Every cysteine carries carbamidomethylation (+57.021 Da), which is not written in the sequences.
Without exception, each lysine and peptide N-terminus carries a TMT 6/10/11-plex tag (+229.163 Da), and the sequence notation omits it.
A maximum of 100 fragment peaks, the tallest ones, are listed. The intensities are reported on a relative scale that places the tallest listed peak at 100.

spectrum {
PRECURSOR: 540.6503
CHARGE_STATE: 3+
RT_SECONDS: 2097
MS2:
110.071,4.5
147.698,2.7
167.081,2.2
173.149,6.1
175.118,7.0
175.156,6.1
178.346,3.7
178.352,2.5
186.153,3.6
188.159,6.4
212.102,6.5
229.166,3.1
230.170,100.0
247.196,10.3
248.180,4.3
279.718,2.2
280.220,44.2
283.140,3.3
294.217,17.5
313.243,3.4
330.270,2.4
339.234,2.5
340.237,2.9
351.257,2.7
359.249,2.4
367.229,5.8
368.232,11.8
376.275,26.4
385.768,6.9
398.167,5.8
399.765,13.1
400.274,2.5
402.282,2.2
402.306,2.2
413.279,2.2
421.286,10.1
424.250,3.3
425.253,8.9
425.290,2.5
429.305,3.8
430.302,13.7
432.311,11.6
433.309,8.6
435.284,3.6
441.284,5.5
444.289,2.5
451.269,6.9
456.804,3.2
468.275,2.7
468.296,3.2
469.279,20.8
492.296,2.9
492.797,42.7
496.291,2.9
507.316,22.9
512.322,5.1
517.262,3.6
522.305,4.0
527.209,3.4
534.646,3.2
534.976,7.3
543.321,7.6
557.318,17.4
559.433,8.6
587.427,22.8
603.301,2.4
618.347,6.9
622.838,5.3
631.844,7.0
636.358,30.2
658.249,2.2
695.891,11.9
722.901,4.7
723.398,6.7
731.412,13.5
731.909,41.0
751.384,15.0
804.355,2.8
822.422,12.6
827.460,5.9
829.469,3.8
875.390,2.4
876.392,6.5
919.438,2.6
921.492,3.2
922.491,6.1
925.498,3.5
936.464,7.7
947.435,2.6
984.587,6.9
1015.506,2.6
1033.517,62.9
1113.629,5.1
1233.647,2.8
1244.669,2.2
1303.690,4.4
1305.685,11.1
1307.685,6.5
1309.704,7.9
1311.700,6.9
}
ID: KPNADEMK
Probability correct: 99%
Formula: C62[13C]12H125N14[15N]3O20S
Calculated monoisotopic mass: 1618.9321 Da
Bond coverage: 7 of 7
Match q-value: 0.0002
Measured neutral mass: 1618.929 Da
Matched peaks:
230.170  whole tag
1033.517  y7
492.797  b5^2
636.358  y3
376.275  y1
507.316  y2
587.427  b1
294.217  b1^2
557.318  b6^2
751.384  y4
399.765  b3^2
822.422  y5
559.433  a1
936.464  y6
534.976  parent-NH3^3
984.587  b5
618.347  y3-H2O
398.167  PNAD internal
622.838  b7^2
1113.629  b6
517.262  y7^2
435.284  b4^2
527.209  PNADE internal
283.140  PNA internal
534.646  parent-H2O^3
919.438  y6-NH3
1015.506  y7-H2O
359.249  y1-NH3
1244.669  b7
658.249  PNADEM internal

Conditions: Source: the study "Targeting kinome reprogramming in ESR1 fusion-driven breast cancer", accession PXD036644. Organisms in this study: Homo sapiens and Mus musculus. Conditions of this sample: material: patient-derived xenograft tumor; clinical group: ER-positive breast cancer; fraction: 05. Proteins were digested with trypsin. Spectra were recorded on LTQ Orbitrap using HCD fragmentation.